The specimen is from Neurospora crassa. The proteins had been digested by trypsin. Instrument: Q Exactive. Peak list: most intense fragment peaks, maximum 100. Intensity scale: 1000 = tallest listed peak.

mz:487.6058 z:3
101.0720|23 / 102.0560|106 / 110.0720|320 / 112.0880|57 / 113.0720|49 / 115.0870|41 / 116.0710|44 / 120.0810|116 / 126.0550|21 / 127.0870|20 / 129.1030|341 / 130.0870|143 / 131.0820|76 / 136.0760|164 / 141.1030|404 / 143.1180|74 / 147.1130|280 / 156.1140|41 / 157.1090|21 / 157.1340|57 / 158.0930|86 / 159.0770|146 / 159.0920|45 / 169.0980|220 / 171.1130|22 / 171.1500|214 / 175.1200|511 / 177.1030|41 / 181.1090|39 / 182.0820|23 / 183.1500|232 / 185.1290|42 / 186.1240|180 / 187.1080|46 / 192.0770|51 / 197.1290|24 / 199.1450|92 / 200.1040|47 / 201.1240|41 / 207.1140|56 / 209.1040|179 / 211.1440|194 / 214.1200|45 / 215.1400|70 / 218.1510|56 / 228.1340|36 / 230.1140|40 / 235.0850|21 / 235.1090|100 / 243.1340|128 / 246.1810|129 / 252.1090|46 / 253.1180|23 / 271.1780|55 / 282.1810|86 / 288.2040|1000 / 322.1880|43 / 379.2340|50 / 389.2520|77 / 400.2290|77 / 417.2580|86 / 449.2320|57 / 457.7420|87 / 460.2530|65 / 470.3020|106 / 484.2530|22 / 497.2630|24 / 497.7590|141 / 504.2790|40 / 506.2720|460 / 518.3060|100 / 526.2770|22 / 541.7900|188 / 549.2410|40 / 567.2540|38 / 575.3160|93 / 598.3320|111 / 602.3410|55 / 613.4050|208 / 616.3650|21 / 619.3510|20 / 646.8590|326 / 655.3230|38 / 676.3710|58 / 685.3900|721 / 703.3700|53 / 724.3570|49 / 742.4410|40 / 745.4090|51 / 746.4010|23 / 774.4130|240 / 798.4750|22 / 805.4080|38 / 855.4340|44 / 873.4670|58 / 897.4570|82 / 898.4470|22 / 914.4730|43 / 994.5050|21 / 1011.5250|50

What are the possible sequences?
APPLAPPGSGRPSTR
Estimated confidence: 99%
Next best: nothing close

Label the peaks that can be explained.
112.0880 [imm. R-17]; 141.1030 [a(2)]; 157.1090 [y(1)-18]; 158.0930 [y(1)-17]; 169.0980 [b(2)]; 175.1200 [y(1)]; 282.1810 [int. PLA]; 379.2340 [b(4)]; 449.2320 [y(9)-17^2]; 457.7420 [y(9)^2]; 460.2530 [y(4)]; 497.2630 [y(10)-18^2]; 497.7590 [y(10)-17^2]; 506.2720 [y(10)^2]; 541.7900 [y(11)^2]; 598.3320 [y(12)^2]; 646.8590 [y(13)^2]; 897.4570 [y(9)-17]; 914.4730 [y(9)]; 994.5050 [y(10)-17]; 1011.5250 [y(10)]

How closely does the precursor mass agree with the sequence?
Error +4.1 ppm vs. calculated m/z 487.6038.

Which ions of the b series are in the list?
b2 and b4.